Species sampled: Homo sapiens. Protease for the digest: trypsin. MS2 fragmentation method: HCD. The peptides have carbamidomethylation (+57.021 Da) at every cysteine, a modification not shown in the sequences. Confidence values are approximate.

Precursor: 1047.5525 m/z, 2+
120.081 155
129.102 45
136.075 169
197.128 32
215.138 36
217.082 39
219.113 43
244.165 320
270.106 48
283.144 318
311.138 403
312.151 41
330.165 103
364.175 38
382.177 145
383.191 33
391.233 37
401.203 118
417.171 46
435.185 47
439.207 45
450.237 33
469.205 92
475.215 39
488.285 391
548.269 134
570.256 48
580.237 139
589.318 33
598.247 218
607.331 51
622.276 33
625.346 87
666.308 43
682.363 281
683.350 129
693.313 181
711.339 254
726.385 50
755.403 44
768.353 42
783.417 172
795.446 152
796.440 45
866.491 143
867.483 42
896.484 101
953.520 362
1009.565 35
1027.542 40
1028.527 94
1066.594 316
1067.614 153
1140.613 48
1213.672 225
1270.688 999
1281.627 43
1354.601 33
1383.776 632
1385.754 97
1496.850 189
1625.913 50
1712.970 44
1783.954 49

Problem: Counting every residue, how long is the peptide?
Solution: Residues: 19.

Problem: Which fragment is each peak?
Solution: 120.08 immonium F | 129.10 y1-18 | 136.08 immonium Y | 217.08 int(SE) | 219.11 int(FA) | 244.17 y2 | 283.14 a2 | 311.14 b2 | 330.17 int(SEI) | 382.18 b3 | 391.23 y3 | 401.20 int(ASEI) | 435.19 int(FASE) | 439.21 int(GHPF) | 469.21 b4 | 488.29 y4 | 570.26 a5 | 580.24 b5-18 | 598.25 b5 | 607.33 y11^2 | 625.35 y5 | 682.36 y6 | 693.31 b6-18 | 711.34 b6 | 795.45 y7 | 866.49 y8 | 953.52 y9 | 1028.53 b9 | 1066.59 y10 | 1213.67 y11 | 1270.69 y12 | 1281.63 b12-18 | 1383.78 y13 | 1496.85 y14 | 1625.91 y15 | 1783.95 y17

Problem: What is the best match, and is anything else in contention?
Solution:
1. YFASEIIGFLSAIGHPFPK 99%

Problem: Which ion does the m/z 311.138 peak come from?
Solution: At m/z 311.138 the ion is b2, which denotes the first 2 residues (YF), charge 1+.

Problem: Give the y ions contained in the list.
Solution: y2, y3, y4, y5, y6, y7, y8, y9, y10, y11, y12, y13, y14, y15 and y17.

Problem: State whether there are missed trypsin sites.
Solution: Missed cleavages: none.

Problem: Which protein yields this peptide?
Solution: Glomulin (GLMN, Q92990), residues 239 to 257.